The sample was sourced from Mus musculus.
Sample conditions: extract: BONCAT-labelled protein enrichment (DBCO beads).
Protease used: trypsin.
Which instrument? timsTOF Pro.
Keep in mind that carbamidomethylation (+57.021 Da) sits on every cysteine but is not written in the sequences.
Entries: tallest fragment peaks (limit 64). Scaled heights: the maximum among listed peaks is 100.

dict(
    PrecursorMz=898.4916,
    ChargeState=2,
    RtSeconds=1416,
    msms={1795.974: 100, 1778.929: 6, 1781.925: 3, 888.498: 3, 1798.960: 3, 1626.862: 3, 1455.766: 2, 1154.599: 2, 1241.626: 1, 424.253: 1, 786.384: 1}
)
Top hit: VAVATLSHEQMIDLLR
Match confidence: 90%
Alternatives: none
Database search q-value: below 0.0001; Species: Mus musculus; Measured neutral mass: 1794.969 Da; Residues whose order the peaks leave open: V1-A4, T5-L6, H8-E9, Q10-R16
Fragment assignments: {"y(7)": 888.498, "y(9)": 1154.599, "y(10)": 1241.626, "y(12)": 1455.766, "b(5)-18": 424.253, "precursor": 1795.974}